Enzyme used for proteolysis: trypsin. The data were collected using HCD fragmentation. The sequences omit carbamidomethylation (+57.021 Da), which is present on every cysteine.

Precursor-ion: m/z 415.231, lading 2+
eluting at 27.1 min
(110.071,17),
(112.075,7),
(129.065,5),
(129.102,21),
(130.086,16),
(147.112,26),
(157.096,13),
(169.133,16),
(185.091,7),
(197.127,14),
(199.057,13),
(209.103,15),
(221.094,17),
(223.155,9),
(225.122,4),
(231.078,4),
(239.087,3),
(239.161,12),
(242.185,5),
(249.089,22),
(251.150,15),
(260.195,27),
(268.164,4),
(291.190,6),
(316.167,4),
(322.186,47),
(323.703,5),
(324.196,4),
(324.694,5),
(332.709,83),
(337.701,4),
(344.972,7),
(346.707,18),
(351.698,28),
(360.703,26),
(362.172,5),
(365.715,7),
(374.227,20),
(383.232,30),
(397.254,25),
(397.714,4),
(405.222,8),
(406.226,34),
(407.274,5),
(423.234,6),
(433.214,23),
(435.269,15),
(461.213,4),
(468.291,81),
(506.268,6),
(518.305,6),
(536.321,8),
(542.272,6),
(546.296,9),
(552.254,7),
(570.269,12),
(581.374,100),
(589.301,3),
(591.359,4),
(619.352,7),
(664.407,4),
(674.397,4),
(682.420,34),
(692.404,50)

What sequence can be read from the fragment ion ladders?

The precursor sits at m/z 415.231 with charge 2+, so the neutral mass is 828.447 Da.

The y-ion series, read from the C-terminus, with a start of 19.018 (water plus a proton):
y1 147.112: +128.094 = K
y2 260.195: +113.083 = L/I
y3 397.254: +137.059 = H
y4 468.291: +71.037 = A
y5 581.374: +113.083 = L/I
y6 682.420: +101.046 = T
Difference between MH+ and the last y ion: 147.03 = M(+15.99)

b-ion ladder, read starting at the N-terminus, from a single proton (1.007):
b2 249.089: +248.082 = perhaps M(+15.99) + T (order unknown)
b3 362.172: +113.083 = L/I
b4 433.214: +71.042 = A
b5 570.269: +137.055 = H
From: last b ion; to: whole peptide (MH+ - H2O); difference: 241.18 = perhaps K + L/I (order unknown)

The matching sequence is M[+15.9949]TLAHIK, which has a calculated mass of 828.453 Da. The mass differences alone cannot distinguish L from I.

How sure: high, 99%
Identified fragments: 147.112 is y1, 260.195 is y2, 397.254 is y3, 468.291 is y4, 581.374 is y5, 291.190 is y5^2, 682.420 is y6, 249.089 is b2, 362.172 is b3, 433.214 is b4, 570.269 is b5, 129.102 is y1-H2O, 130.086 is y1-NH3, 242.185 is y2-H2O, 664.407 is y6-H2O, 332.709 is y6-H2O^2, 185.091 is b2-CH4SO, 231.078 is b2-H2O, 506.268 is b5-CH4SO, 552.254 is b5-H2O, 619.352 is b6-CH4SO, 221.094 is a2, 542.272 is a5, 383.232 is parent-CH4SO^2, 406.226 is parent-H2O^2, 209.103 is AH internal, 223.155 is HI-CO internal, 251.150 is HI internal, 322.186 is LAH internal, 423.234 is TLAH internal, 435.269 is LAHI internal, 110.071 is Imm-H